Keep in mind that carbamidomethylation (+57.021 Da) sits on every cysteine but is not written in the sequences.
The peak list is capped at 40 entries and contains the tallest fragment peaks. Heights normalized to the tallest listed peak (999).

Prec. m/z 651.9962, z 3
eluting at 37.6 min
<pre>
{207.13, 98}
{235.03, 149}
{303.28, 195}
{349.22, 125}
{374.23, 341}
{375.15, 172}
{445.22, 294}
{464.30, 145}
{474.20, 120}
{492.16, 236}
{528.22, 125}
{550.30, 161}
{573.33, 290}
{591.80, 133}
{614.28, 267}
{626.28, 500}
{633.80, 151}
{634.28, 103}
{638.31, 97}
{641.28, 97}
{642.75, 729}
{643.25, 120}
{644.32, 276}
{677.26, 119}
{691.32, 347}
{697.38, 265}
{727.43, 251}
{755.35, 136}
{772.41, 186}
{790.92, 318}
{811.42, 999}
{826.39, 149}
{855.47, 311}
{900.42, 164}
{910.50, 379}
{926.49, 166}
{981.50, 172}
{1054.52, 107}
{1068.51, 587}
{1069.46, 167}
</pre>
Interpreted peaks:
303.28  y2 +QR
374.23  y3 +A
445.22  y4 +A
573.33  y5 +Q
644.32  y6 +A
772.41  y7 +Q
900.42  y8 +Q
550.30  y10++ +AQ
614.28  y11++ +Q
528.22  b5
727.43  b7 +QA
855.47  b8 +Q
926.49  b9 +A
1054.52  b10 +Q
591.80  b11++ +Q
691.32  b13++ +QA
790.92  b15++ +QA
826.39  b16++ +A
626.28  y6-H2O
638.31  b6-H2O
755.35  b14++ or y7-NH3
Match: LSAQQQAQAQQQAQAAQR, 0.99
Precursor mass error: -5.6 ppm; Explained intensity: 49%; Bonds covered: 11 of 17; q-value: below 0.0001; From protein: RNA helicase (AB1Y20_017100, A0AB34IBQ4); Taxon: Prymnesium parvum; Observed mass: 1952.967 Da; Order not shown by the fragments: L1-Q5, Q6-A7, Q17-R18

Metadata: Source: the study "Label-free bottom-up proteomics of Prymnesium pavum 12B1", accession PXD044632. Organism of origin: Prymnesium parvum. Experimental condition: strain: 12B1; material: lyophilized cell pellet; extract: tryptic peptides (urea/SDS lysate). The protein sample was treated with trypsin for digestion. Acquired on Orbitrap Fusion with CID. Low-resolution MS/MS; allow 0.5 m/z on fragment masses.